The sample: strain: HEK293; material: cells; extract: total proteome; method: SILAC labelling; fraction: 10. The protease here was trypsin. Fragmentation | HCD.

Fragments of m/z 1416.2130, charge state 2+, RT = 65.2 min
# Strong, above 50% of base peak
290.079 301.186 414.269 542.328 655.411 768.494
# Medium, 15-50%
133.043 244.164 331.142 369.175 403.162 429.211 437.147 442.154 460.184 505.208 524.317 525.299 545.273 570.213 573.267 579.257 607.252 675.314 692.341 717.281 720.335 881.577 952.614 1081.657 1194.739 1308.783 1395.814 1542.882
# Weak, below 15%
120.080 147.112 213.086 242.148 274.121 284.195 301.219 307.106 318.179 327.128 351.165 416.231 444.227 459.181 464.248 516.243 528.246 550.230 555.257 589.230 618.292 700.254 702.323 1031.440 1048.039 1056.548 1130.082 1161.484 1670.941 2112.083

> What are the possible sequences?
LGLC(+57.02)EFPDNDQFSNLEALLIQIGPK
Reliability: very strong, 99%

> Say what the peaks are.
{"301.186": "y3", "542.328": "y5", "768.494": "y7", "655.411": "y6", "414.269": "y4", "290.079": "int C(+57.02)E", "437.147": "int C(+57.02)EF", "952.614": "y9", "1081.657": "y10", "1395.814": "y13", "881.577": "y8", "720.335": "b6", "133.043": "immonium C(cam)", "692.341": "a6", "442.154": "int PDND", "460.184": "int GLC(+57.02)E", "525.299": "y5-NH3", "244.164": "y2", "573.267": "b5", "331.142": "int GLC(+57.02)", "1194.739": "y11", "1542.882": "y14", "570.213": "int PDNDQ", "403.162": "int LC(+57.02)E", "1308.783": "y12", "545.273": "a5", "717.281": "int PDNDQF", "284.195": "b3", "120.080": "immonium F", "1056.548": "y19^2", "2112.083": "y19", "1161.484": "b10", "444.227": "b4", "327.128": "int PDN", "274.121": "int LC(+57.02)", "1130.082": "y20^2", "702.323": "b6-H2O", "1670.941": "y15", "147.112": "y1", "550.230": "int LC(+57.02)EF", "1048.039": "y19-NH3^2", "416.231": "a4", "555.257": "b5-H2O", "213.086": "int PD", "242.148": "int IQ"}

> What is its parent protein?
DNA mismatch repair protein Msh2 (MSH2, P43246), residues 173 to 197.

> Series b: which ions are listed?
b3, b4, b5, b6 and b10.

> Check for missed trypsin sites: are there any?
It has none.